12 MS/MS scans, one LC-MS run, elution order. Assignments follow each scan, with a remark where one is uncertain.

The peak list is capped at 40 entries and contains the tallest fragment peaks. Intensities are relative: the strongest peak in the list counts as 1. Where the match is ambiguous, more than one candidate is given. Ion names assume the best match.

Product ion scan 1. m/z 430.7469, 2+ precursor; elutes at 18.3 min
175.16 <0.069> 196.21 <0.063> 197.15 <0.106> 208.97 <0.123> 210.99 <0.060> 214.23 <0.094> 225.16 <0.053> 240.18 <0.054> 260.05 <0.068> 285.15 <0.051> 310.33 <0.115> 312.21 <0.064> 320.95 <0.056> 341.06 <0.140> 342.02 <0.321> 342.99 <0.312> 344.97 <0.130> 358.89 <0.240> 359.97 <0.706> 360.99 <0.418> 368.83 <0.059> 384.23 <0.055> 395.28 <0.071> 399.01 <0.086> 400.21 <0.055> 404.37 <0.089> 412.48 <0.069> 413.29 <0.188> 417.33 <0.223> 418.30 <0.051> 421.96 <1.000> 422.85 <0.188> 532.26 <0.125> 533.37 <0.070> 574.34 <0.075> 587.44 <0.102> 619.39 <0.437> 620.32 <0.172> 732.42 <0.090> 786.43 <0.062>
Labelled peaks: nothing assigned
Assignment: unknown

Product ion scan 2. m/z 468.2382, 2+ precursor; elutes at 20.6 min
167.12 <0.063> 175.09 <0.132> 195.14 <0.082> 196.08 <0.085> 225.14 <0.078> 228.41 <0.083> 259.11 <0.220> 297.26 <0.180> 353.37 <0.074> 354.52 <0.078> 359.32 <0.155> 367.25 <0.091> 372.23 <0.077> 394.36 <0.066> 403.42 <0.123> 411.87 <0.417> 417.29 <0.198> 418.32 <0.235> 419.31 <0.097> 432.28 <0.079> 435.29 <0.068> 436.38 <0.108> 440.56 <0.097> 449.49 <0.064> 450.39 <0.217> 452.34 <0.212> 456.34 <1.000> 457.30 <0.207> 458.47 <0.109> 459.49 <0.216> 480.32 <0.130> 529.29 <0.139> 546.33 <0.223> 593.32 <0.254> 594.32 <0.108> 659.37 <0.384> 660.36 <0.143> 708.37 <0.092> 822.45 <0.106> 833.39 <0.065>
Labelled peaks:
mz,ion
175.09,y(1)
359.32,y(3)
456.34,y(4)
593.32,y(5)
297.26,y(5)^2+
708.37,y(6)
822.45,y(7)
411.87,y(7)^2+
480.32,b(4)
459.49,precursor-H2O^2+
457.30,y(4) 13C
594.32,y(5) 13C
Assignment: INDHPPSR, probability 90%
Mods: none; Calculated mass: 934.4621 Da; Bond coverage: 6 of 7

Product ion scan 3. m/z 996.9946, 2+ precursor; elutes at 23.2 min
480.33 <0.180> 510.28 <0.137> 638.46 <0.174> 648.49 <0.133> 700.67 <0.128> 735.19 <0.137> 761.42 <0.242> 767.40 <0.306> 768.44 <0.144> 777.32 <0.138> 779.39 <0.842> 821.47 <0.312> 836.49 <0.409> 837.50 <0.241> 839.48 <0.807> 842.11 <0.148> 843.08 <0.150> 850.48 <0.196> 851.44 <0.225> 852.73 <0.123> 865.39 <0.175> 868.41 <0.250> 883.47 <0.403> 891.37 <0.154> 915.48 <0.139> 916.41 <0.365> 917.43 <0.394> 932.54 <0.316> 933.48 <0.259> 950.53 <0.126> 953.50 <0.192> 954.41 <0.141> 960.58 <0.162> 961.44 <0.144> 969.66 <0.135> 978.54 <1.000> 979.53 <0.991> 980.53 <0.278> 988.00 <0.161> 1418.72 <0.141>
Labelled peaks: nothing assigned
Assignment: unassigned

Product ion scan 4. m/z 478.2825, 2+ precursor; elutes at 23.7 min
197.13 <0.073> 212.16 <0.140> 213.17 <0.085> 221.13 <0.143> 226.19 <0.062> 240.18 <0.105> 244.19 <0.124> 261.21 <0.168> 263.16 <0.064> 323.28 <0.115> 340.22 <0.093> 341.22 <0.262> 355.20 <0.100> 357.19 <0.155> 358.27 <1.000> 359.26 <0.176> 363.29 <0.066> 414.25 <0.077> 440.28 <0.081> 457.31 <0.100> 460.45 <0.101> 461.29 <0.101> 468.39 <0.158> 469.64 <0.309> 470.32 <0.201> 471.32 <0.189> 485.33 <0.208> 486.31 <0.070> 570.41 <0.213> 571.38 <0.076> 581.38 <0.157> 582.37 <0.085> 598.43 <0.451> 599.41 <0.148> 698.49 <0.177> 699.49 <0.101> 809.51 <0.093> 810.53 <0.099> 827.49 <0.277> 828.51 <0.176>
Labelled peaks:
mz,ion
261.21,y(2)
358.27,y(3)
471.32,y(4)
698.49,y(6)
827.49,y(7)
414.25,y(7)^2+
485.33,b(4)
598.43,b(5)
809.51,b(7)
244.19,y(2)-NH3
340.22,y(3)-H2O
341.22,y(3)-NH3
810.53,y(7)-NH3
240.18,b(2)-H2O
355.20,b(3)-NH3
468.39,b(4)-NH3
581.38,b(5)-NH3
457.31,a(4)
570.41,a(5)
469.64,precursor-H2O^2+
359.26,y(3) 13C
486.31,b(4) 13C
599.41,b(5) 13C
699.49,y(6) 13C
828.51,y(7) 13C
Assignment: KENIIPNK, probability 95%
Mods: none; Calculated mass: 954.5498 Da; Bond coverage: 6 of 7

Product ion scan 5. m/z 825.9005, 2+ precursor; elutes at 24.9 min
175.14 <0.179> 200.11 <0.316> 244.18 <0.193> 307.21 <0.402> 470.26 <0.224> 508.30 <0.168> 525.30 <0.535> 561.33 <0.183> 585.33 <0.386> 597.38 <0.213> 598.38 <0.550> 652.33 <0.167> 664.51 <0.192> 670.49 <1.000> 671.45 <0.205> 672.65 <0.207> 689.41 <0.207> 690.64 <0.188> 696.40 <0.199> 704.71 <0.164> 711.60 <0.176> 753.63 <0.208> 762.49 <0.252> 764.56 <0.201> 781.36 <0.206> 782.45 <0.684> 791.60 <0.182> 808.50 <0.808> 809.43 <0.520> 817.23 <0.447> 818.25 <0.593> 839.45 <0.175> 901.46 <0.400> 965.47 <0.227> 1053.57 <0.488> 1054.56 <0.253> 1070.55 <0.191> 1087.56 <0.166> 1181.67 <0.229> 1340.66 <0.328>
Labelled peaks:
mz,ion
307.21,y(2)
470.26,y(3)
598.38,y(4)
1054.56,y(8)
597.38,b(5)
839.45,b(7)
1053.57,b(9)
1181.67,b(10)
696.40,y(5)-NH3
817.23,precursor-H2O^2+
Assignment: NNPDRLEVDKYC(cam)K, probability 85% / other, probability 15%
Mods: carbamidomethylation on C12; Calculated mass: 1649.7832 Da; Bond coverage: 5 of 12

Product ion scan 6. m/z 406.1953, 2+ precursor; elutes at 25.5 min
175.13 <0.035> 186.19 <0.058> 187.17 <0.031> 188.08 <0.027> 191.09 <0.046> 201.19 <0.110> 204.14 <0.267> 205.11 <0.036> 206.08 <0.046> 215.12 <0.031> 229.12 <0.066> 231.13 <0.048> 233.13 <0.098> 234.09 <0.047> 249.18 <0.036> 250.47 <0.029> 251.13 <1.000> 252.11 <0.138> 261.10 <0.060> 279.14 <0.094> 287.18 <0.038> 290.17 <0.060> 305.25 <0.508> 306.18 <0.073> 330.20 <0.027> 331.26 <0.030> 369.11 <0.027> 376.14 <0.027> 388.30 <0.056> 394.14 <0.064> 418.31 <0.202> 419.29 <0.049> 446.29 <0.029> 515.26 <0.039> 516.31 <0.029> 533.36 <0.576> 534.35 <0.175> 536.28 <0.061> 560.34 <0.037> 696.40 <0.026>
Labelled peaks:
mz,ion
204.14,y(2)
305.25,y(3)
418.31,y(4)
533.36,y(5)
696.40,y(6)
279.14,b(2)
394.14,b(3)
186.19,y(2)-H2O
287.18,y(3)-H2O
515.26,y(5)-H2O
261.10,b(2)-H2O
376.14,b(3)-H2O
251.13,a(2)
419.29,y(4) 13C
534.35,y(5) 13C
Assignment: DYDITGK, probability 85% / other, probability 15%
Mods: none; Calculated mass: 810.3759 Da; Bond coverage: 5 of 6

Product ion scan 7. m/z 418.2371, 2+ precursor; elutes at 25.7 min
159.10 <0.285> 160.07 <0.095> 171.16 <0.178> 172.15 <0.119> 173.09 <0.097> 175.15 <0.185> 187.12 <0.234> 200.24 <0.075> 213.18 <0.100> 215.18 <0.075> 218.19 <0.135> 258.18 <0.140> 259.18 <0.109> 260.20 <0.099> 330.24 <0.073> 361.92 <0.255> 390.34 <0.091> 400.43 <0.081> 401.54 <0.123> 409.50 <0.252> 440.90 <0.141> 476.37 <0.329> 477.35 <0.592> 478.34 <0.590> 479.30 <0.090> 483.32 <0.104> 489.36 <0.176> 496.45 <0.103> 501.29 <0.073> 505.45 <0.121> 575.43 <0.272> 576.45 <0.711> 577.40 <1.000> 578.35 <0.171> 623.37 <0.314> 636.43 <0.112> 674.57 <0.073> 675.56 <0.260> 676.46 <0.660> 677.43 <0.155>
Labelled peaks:
mz,ion
489.36,y(5)
636.43,y(6)
200.24,b(2)
505.45,b(5)
576.45,b(6)
330.24,b(3)-NH3
400.43,b(4)-H2O or y(4)-H2O
409.50,precursor-H2O^2+
Assignment: QAFASALK, probability 35% / other, probability 65%

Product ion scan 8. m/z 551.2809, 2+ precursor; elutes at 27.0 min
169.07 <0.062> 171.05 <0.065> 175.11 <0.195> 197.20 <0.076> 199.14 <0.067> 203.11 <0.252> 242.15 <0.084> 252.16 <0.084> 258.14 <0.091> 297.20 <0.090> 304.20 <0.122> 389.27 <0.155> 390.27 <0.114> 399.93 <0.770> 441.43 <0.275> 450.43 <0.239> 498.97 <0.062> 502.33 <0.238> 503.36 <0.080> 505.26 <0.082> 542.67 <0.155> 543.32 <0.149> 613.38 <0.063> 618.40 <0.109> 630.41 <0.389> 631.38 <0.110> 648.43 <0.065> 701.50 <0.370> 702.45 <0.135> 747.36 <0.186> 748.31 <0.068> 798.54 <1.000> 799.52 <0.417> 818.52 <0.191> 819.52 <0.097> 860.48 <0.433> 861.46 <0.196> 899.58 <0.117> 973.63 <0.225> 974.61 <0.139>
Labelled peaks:
mz,ion
389.27,y(3)
502.33,y(4)
630.41,y(5)
701.50,y(6)
798.54,y(7)
399.93,y(7)^2+
899.58,y(8)
450.43,y(8)^2+
203.11,b(2)
304.20,b(3)
613.38,y(5)-NH3
441.43,y(8)-H2O^2+
498.97,y(9)-H2O^2+
175.11,a(2) or y(1)
503.36,y(4) 13C
631.38,y(5) 13C
702.45,y(6) 13C
799.52,y(7) 13C
Assignment: SDTPAQIVDR, probability 98%
Mods: none; Calculated mass: 1100.5462 Da; Bond coverage: 6 of 9

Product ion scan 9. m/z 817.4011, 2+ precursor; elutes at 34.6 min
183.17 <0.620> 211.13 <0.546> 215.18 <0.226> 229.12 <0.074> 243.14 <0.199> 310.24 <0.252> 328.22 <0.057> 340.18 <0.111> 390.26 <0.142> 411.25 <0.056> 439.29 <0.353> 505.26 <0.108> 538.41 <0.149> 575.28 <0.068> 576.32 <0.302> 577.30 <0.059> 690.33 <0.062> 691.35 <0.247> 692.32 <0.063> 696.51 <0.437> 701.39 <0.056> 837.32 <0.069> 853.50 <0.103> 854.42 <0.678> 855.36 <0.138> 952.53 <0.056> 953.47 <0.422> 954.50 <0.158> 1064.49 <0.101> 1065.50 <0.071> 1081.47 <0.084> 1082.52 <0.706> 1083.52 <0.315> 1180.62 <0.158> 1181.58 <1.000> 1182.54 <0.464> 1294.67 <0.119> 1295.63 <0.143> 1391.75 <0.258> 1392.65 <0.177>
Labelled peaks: nothing assigned
Assignment: none found

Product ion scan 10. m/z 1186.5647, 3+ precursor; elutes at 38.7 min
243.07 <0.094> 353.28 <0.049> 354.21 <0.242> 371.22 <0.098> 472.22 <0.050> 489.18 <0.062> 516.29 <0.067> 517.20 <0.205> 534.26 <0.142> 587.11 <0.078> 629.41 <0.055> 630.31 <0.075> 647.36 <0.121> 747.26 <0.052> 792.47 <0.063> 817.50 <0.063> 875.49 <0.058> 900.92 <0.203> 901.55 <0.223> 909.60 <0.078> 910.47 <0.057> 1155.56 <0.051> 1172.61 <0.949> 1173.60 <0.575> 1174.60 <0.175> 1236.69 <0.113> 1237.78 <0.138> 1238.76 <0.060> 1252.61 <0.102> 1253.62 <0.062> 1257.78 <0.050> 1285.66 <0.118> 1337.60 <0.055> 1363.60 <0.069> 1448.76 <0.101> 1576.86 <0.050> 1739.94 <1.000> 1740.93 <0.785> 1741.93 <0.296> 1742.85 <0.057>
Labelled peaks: nothing assigned
Assignment: no reliable match

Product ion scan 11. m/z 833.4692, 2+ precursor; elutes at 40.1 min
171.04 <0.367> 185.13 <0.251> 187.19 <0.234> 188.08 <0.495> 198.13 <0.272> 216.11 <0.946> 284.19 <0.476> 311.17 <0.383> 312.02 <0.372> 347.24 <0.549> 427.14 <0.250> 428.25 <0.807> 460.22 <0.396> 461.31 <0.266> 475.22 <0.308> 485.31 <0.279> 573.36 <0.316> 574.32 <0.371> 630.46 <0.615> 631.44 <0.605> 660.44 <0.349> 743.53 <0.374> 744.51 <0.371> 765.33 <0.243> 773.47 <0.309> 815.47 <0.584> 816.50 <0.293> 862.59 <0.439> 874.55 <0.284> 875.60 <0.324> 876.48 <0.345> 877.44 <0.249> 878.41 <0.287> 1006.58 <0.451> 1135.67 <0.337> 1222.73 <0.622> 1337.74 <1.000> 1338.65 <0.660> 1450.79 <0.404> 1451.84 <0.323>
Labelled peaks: nothing assigned
Assignment: no reliable match

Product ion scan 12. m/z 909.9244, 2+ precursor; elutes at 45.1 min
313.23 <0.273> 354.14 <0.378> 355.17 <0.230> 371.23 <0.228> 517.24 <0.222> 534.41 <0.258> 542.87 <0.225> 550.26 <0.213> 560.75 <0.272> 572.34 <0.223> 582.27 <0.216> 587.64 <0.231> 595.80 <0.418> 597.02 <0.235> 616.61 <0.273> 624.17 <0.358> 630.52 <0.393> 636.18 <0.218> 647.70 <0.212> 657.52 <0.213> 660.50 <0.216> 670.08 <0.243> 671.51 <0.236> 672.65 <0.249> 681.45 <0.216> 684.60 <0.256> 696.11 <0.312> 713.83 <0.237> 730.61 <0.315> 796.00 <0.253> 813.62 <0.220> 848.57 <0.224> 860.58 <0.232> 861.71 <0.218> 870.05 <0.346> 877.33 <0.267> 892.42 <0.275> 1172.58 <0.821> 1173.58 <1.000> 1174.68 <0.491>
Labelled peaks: nothing assigned
Assignment: unknown

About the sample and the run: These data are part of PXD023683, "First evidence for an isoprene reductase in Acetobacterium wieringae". The protein sample was treated with trypsin for digestion. Instrument: Orbitrap Fusion Lumos, HCD. Fragments were measured at unit resolution, so match them within 0.5 m/z.